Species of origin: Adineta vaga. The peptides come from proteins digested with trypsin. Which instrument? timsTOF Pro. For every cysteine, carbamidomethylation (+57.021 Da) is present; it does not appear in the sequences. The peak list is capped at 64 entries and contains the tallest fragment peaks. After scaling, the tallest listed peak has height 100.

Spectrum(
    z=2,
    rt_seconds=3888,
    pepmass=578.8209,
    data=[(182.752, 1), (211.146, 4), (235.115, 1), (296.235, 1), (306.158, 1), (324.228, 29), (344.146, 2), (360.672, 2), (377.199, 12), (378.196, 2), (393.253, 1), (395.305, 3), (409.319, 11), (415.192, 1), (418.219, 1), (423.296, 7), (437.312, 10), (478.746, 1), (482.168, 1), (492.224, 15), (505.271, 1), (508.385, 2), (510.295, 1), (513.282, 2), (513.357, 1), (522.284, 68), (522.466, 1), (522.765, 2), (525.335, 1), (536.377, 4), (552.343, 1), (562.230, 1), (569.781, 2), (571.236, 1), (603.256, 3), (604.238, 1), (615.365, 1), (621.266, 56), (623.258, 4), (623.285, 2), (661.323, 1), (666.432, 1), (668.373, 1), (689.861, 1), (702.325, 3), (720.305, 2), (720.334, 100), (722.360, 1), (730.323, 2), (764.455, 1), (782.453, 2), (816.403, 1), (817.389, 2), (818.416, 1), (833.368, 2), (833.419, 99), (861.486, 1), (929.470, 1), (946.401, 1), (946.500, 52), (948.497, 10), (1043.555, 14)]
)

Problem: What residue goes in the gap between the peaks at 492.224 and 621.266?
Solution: Peak-to-peak difference 129.042; matches glutamate (E), residue mass 129.043.

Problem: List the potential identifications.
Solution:
1. LPLLVEDAMR - confident, 99%

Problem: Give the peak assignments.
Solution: [(720.334, "y6"), (833.419, "y7"), (522.284, "y9 2+"), (621.266, "y5"), (946.500, "y8"), (324.228, "b3"), (492.224, "y4"), (1043.555, "y9"), (377.199, "y3"), (409.319, "a4"), (437.312, "b4"), (423.296, "int PLLV"), (536.377, "b5"), (211.146, "b2"), (702.325, "y6-H2O"), (603.256, "y5-H2O"), (513.282, "y9-H2O 2+"), (508.385, "a5"), (344.146, "int VED"), (360.672, "y6 2+"), (604.238, "y5-NH3"), (552.343, "int PLLVE"), (296.235, "a3"), (306.158, "y2"), (929.470, "y8-NH3")]

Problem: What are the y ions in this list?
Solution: y2, y3, y4, y5, y6, y7, y8 and y9.

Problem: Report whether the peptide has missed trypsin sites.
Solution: Zero.

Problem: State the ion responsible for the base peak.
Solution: Identity of m/z 720.334: y6 - the last 6 residues (VEDAMR), charge 1+.